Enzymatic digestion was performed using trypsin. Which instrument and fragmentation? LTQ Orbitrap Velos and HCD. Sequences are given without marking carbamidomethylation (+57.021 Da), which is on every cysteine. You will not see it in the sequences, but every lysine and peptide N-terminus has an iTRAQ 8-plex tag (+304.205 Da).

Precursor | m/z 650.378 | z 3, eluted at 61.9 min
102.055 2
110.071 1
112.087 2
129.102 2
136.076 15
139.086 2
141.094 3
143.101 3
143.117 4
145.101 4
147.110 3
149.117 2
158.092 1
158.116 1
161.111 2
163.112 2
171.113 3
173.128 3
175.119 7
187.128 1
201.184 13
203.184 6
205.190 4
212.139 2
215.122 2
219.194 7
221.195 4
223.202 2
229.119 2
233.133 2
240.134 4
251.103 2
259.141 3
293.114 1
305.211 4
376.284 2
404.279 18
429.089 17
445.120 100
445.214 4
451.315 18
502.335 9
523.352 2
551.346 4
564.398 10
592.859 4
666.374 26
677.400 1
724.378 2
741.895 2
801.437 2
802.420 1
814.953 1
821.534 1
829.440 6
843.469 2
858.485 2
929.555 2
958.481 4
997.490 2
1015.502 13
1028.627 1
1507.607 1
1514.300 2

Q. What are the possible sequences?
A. {"VFDYEGLGSLLK": 0.99}

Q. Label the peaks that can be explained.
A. [(102.055, "imm E"), (136.076, "imm Y"), (305.211, "whole tag"), (376.284, "a1"), (404.279, "b1"), (451.315, "y1"), (523.352, "a2"), (551.346, "b2"), (564.398, "y2"), (666.374, "b3"), (801.437, "a4"), (821.534, "y5"), (829.440, "b4"), (958.481, "b5"), (997.490, "b6-H2O"), (1015.502, "b6")]

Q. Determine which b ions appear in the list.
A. b1, b2, b3, b4, b5 and b6.